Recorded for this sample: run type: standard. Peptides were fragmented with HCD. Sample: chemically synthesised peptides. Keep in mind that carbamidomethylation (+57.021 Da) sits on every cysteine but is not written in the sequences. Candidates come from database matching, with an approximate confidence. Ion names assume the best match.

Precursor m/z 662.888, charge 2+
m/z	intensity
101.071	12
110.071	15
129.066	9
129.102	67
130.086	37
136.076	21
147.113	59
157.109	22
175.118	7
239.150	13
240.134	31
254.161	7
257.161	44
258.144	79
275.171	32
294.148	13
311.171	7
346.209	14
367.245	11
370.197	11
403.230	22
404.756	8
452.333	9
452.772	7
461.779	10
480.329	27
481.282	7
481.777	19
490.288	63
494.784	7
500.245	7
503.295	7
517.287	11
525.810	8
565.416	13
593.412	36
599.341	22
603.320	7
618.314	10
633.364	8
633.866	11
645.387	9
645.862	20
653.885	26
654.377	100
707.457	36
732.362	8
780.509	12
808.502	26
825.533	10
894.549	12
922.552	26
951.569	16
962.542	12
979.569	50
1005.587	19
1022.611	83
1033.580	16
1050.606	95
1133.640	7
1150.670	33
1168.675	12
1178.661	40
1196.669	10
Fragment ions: 101.071 [Q immonium]; 129.066 [internal GA]; 129.102 [y1-H2O]; 130.086 [y1-NH3]; 147.113 [y1]; 254.161 [b2]; 257.161 [y2-H2O]; 258.144 [y2-NH3]; 275.171 [y2]; 346.209 [y3]; 367.245 [b3]; 403.230 [y4]; 404.756 [b7^2]; 452.333 [a4]; 452.772 [b8-H2O^2]; 461.779 [b8^2]; 480.329 [b4]; 481.282 [b9-H2O^2]; 481.777 [b9-NH3^2]; 490.288 [b9^2]; 500.245 [y5-NH3]; 517.287 [b10-NH3^2]; 525.810 [b10^2]; 565.416 [a5]; 593.412 [b5]; 618.314 [y6]; 653.885 [precursor-H2O^2]; 654.377 [precursor-NH3^2]; 707.457 [b6]; 732.362 [y7]; 780.509 [a7]; 808.502 [b7]; 894.549 [a8]; 922.552 [b8]; 951.569 [a9]; 962.542 [b9-NH3]; 979.569 [b9]; 1022.611 [a10]; 1033.580 [b10-NH3]; 1050.606 [b10]; 1150.670 [y11-H2O]; 1168.675 [y11]; 1178.661 [b11]
What it could be: {"RPLLLNTNGAQK": 0.99}
Mods: none | Elemental formula: C57H101N19O17 | Theoretical neutral mass: 1323.7623 Da | Intensity explained: 82% | Bond coverage: 11 of 11 | Precursor neutral mass: 1323.761 Da | Residues whose order the peaks leave open: none